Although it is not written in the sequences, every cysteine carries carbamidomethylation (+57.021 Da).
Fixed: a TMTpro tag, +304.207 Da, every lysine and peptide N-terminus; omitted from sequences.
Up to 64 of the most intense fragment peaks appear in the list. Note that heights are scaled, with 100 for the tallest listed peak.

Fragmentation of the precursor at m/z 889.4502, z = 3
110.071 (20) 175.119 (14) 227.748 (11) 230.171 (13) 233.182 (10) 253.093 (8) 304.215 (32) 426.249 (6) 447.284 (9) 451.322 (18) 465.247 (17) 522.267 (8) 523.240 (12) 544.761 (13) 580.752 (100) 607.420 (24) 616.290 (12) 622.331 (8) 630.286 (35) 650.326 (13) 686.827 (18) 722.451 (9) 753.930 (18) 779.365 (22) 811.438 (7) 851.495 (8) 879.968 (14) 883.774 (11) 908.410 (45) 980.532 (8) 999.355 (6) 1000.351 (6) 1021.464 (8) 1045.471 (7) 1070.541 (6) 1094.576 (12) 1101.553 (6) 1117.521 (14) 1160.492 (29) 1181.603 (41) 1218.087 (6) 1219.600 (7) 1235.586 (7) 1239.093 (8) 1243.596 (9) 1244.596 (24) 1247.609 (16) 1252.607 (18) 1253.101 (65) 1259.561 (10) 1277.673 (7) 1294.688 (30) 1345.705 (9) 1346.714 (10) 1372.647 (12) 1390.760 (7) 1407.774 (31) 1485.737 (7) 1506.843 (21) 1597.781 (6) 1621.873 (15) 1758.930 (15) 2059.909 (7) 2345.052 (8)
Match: CGQEEHDVLLSNEEDRK
Match confidence: 99%
Modifications: only the fixed ones
Monoisotopic mass: 2665.3263 Da
Precursor mass error: +0.9 ppm
Backbone bonds with an ion: 16 of 16
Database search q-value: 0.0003
Protein match: Testin (TES, Q9UGI8)
Protein positions: 46-62
Taxon: Homo sapiens
Neutral mass: 2665.329 Da
Annotation: immonium H = 110.071, int(HD) = 253.093, y2(2+) = 304.215, y4(2+) = 426.249, y1 = 451.322, b1 = 465.247, b2 = 522.267, b6(2+) = 523.240, b7(2+) = 580.752, y2 = 607.420, a3 = 622.331, b8(2+) = 630.286, b3 = 650.326, b9(2+) = 686.827, y3 = 722.451, y10(2+) = 753.930, b4 = 779.365, y11(2+) = 811.438, y4 = 851.495, y12(2+) = 879.968, p-17(3+) = 883.774, b5 = 908.410, y5 = 980.532, b15-18(2+) = 1021.464, b6 = 1045.471, y6 = 1094.576, y16(2+) = 1101.553, b7 = 1160.492, y7 = 1181.603, b8 = 1259.561, y8-17 = 1277.673, y8 = 1294.688, b9 = 1372.647, y9-17 = 1390.760, y9 = 1407.774, b10 = 1485.737, y10 = 1506.843, y11 = 1621.873, y12 = 1758.930, b15 = 2059.909

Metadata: The sample derives from Homo sapiens. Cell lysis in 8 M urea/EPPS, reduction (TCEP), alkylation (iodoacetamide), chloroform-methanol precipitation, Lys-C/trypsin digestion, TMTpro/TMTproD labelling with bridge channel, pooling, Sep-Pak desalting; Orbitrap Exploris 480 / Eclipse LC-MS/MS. Sample conditions: material: cells. Proteins were digested with trypsin. The peptide ions were fragmented by HCD.